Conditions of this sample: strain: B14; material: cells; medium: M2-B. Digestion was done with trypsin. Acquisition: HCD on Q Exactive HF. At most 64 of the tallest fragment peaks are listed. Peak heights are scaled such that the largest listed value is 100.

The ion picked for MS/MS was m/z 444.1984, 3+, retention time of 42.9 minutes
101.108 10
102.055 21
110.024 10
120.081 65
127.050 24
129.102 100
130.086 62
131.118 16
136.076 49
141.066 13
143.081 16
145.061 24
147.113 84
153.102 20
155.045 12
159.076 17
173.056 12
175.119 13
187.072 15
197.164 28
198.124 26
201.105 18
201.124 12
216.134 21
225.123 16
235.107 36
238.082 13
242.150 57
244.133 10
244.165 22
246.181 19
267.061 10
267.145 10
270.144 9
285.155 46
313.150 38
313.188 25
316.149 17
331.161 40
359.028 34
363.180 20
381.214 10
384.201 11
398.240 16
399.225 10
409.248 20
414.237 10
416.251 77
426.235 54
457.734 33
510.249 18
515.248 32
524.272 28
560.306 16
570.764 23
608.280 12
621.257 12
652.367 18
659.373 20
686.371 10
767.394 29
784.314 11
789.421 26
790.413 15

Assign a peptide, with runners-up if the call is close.
DGEDFDKDYVK 0.99

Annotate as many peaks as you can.
129.102 → y1-H2O
147.113 → y1
120.081 → immonium F
130.086 → y1-NH3
136.076 → immonium Y
457.734 → y7++
515.248 → y8++
767.394 → y6
524.272 → y4
145.061 → a2
570.764 → y9-H2O++
102.055 → immonium E
409.248 → y3
246.181 → y2
652.367 → y5
155.045 → b2-H2O
173.056 → b2
608.280 → y10++
384.201 → y6++
101.108 → immonium K

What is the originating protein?
Peptidase, M16 family (PBR_0432, D8DUF2), residues 898 to 908.